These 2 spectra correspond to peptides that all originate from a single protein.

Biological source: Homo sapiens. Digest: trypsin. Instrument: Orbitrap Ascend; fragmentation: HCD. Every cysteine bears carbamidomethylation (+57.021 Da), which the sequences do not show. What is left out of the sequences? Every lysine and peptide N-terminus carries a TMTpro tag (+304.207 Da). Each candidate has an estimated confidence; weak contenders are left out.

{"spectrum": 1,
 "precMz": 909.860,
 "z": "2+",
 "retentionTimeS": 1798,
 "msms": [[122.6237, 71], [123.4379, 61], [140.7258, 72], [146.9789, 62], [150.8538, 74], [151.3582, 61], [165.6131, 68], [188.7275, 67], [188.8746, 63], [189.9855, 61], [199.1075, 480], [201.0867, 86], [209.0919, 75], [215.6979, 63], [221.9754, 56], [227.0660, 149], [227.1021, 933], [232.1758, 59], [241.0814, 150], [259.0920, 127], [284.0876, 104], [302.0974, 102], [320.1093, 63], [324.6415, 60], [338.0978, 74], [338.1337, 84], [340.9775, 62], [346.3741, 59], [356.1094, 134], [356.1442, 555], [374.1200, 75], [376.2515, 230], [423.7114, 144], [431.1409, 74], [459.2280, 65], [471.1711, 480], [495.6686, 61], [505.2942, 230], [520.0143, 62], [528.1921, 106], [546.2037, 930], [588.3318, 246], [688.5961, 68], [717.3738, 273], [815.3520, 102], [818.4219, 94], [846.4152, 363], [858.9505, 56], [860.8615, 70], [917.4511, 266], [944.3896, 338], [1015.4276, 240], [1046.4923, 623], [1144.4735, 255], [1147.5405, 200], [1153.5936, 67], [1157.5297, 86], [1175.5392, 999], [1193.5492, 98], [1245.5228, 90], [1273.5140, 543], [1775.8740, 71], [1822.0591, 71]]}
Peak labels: internal-EP-CO = 199.1075; internal-EA = 201.0867; internal-EP-H2O = 209.0919; internal-EP = 227.1021; internal-EE-H2O = 241.0814; internal-EE = 259.0920; y3-H2O = 302.0974; y3 = 320.1093; internal-EEP-H2O = 338.1337; internal-EED-H2O = 356.1094; internal-EEP = 356.1442; internal-EED = 374.1200; b1 = 376.2515; y4-H2O = 431.1409; internal-PEED = 471.1711; b2 = 505.2942; y5-H2O = 528.1921; y5 = 546.2037; b3-H3PO4 = 588.3318; b4-H3PO4 = 717.3738; b4 = 815.3520; b5-H3PO4 = 846.4152; b6-H3PO4 = 917.4511; b5 = 944.3896; b6 = 1015.4276; b7-H3PO4 = 1046.4923; b7 = 1144.4735; b8-H3PO4 = 1175.5392; a8 = 1245.5228; b8 = 1273.5140
Peptide call: AET(+79.97)EEAEEPEEDG [very strong, 99%]

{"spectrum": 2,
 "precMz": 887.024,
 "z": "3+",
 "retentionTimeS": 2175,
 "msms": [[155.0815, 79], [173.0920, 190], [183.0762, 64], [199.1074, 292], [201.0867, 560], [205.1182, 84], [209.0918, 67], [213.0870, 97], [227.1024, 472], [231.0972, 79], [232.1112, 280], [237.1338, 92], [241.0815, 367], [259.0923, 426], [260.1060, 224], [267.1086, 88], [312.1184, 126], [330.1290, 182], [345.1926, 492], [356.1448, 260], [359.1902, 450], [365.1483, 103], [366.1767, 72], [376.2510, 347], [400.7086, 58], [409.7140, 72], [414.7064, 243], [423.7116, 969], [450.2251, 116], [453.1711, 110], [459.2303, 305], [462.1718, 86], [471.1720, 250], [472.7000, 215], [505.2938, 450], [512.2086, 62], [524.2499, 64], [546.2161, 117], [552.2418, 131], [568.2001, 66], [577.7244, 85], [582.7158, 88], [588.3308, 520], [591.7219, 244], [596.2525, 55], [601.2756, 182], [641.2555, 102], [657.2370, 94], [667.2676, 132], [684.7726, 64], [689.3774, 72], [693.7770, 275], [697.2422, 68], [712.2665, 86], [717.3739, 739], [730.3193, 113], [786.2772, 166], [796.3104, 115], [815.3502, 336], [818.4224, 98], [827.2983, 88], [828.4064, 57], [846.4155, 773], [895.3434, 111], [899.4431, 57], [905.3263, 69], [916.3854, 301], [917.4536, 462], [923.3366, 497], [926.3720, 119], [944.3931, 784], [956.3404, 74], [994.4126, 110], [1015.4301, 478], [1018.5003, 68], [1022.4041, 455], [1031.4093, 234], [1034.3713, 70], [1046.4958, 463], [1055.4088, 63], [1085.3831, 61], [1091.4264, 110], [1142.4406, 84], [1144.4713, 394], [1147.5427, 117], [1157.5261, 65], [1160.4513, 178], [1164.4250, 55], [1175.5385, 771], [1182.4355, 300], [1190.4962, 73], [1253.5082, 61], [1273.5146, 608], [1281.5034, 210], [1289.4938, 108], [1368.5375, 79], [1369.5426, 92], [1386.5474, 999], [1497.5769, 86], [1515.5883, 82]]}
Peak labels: internal-EA-CO = 173.0920; internal-EA-H2O = 183.0762; internal-EP-CO = 199.1074; internal-EA = 201.0867; y2 = 205.1182; internal-EP-H2O = 209.0918; internal-EP = 227.1024; internal-EE-CO = 231.0972; internal-VC-CO = 232.1112; internal-HV = 237.1338; internal-EE-H2O = 241.0815; internal-EE = 259.0923; internal-VC = 260.1060; internal-EH = 267.1086; internal-EEA-H2O = 312.1184; internal-EEA = 330.1290; internal-EEP = 356.1448; y3 = 365.1483; internal-EHV = 366.1767; b1 = 376.2510; internal-GEEH = 453.1711; internal-PEED = 471.1720; b2 = 505.2938; b3-H3PO4 = 588.3308; y5 = 601.2756; internal-PEEDGE = 657.2370; y12-H2O++ = 684.7726; y12++ = 693.7770; b4-H3PO4 = 717.3739; y6 = 730.3193; b4 = 815.3502; b5-H3PO4 = 846.4155; y8 = 916.3854; b6-H3PO4 = 917.4536; b5 = 944.3931; b6 = 1015.4301; y9 = 1031.4093; b7-H3PO4 = 1046.4958; y10-H2O = 1142.4406; b7 = 1144.4713; y10 = 1160.4513; b8-H3PO4 = 1175.5385; b8 = 1273.5146; y11 = 1289.4938; y12-H2O = 1368.5375; y12-H2O isotope = 1369.5426; y12 = 1386.5474; y13-H2O = 1497.5769; y13 = 1515.5883
Peptide call: AET(+79.97)EEAEEPEEDGEEHVCVS [very strong, 99%]

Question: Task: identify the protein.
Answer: Microtubule-associated protein 1B (MAP1B, P46821).